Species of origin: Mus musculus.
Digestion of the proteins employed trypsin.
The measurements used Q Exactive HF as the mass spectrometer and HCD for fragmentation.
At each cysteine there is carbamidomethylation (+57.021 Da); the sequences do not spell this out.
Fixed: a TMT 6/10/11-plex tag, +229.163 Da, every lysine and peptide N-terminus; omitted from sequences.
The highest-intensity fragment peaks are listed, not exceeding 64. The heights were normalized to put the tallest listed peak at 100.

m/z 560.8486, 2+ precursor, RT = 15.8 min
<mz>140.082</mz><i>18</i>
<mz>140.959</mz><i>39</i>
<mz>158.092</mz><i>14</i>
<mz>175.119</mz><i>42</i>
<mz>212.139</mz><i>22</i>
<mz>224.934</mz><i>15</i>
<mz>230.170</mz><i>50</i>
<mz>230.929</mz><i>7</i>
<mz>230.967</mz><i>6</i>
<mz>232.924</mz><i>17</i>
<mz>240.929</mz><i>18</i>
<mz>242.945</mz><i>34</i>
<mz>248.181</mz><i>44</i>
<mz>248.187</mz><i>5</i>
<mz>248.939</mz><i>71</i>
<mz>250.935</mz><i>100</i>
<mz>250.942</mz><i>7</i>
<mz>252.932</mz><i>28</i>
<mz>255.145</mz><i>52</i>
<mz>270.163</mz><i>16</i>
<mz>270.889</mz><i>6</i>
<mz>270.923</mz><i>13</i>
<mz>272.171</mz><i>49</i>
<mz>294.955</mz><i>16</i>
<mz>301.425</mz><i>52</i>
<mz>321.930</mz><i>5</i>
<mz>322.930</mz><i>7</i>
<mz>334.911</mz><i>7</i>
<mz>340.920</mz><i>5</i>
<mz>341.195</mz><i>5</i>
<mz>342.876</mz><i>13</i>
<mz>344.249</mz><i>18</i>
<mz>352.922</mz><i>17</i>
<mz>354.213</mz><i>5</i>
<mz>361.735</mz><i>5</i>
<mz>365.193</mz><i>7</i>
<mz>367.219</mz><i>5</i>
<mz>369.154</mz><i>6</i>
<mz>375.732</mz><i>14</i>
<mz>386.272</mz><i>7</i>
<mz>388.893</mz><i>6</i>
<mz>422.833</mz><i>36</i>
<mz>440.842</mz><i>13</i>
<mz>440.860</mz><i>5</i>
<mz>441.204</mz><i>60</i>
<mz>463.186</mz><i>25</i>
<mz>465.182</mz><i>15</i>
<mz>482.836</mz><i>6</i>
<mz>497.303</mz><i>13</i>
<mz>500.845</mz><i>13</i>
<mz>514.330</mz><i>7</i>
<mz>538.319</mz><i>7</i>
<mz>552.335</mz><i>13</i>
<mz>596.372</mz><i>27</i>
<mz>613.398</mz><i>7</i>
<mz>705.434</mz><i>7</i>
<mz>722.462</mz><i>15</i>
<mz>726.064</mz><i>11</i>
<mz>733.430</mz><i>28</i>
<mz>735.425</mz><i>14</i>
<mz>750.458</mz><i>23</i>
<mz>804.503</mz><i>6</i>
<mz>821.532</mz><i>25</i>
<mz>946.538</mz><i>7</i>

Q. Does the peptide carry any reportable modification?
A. No, none.

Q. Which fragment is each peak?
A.
175.12  y1
272.17  y2
735.43  y6
386.27  b1
613.40  b3
750.46  b4
375.73  b4(2+)
158.09  y1-NH3
255.15  y2-NH3
354.21  y3-NH3
596.37  b3-NH3
733.43  b4-NH3
367.22  b4-NH3(2+)
722.46  a4
552.34  parent-NH3(2+)
365.19  int. VQH
230.17  tag ion

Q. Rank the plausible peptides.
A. RVQHVPR, fairly confident